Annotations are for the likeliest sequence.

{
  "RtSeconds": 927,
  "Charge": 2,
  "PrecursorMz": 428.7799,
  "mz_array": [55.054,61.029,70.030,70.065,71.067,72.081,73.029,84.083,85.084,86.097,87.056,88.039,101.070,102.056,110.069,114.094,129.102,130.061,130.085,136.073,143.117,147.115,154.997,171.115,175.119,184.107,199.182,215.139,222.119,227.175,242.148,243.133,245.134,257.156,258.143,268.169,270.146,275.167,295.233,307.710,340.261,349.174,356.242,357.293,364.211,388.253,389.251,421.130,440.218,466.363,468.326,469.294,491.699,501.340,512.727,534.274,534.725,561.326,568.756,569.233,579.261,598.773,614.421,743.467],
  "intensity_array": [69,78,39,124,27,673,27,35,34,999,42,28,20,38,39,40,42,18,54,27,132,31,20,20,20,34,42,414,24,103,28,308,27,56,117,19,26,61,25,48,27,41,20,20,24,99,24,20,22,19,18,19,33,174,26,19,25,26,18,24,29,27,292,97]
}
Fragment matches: y1 = 147.12, y2 = 275.17, y3 = 388.25, y4 = 501.34, y5 = 614.42, y5^2 = 307.71, y6 = 743.47, b2 = 243.13, b4 = 469.29, y1-H2O = 129.10, y1-NH3 = 130.09, y2-NH3 = 258.14, a2 = 215.14, int IL = 227.18, int LQ = 242.15, imm(L/I) = 86.10, imm(Q) = 101.07
Peptide matches:
- LEILLQK | 0.99
Formula: C40H73N9O11 | Monoisotopic mass: 855.5430 Da | Share of listed intensity explained: 56% | Observed mass: 855.545 Da | Peptide ends: one end was not made by the enzyme

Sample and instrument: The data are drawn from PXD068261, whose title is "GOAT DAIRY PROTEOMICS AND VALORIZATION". Material from Capra hircus was analysed. Whey obtained by ultracentrifugation, 30 kDa ultrafiltration, reduction, alkylation, tryptic digestion with ProteaseMAX; reversed-phase peptide mapping column, 0-40% acetonitrile gradient, positive-mode auto MS/MS on Q-TOF. Recorded for this sample: strain: Murciano-Granadina; material: mature milk whey; time: full lactation; method: reversed-phase LC-MS/MS, positive mode, Q-TOF. Enzyme used for proteolysis: trypsin.